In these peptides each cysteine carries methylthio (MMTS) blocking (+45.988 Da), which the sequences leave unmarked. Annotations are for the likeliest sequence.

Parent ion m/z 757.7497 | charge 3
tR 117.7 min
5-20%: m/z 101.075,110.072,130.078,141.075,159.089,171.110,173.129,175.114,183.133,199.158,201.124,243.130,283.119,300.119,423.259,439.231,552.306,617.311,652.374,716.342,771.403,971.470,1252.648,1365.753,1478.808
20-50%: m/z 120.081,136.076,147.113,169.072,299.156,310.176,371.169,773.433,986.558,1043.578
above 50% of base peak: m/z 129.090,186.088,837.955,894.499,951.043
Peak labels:
y1	147.113
y2	310.176
y3	423.259
y4	552.306
y11++	652.374
y13++	773.433
y14++	837.955
y15++	894.499
y16++	951.043
y17++	986.558
y18++	1043.578
b2	186.088
b4	371.169
immonium Y	136.076
Assignment: GQNALIELETQRPVAVELYK, 0.99
Formula: C101H167N27O32; Calculated monoisotopic mass: 2270.2270 Da; Matched intensity: 54%; Protein: HBS1-like protein (HBS1L, A0A8V0XPY1); Protein positions: 699-718; Taxon: Gallus gallus; Observed mass: 2270.227 Da; Stretches of unproven order: G1-Q2, L8-E9, T10-V16

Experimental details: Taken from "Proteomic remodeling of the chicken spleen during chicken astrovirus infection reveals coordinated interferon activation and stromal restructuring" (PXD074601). The sample derives from Gallus gallus. Sample conditions: strain: specific-pathogen-free White Leghorn; material: spleen; time: 4 days post-infection. Peptides were produced with trypsin as the protease. Instrument | Q Exactive.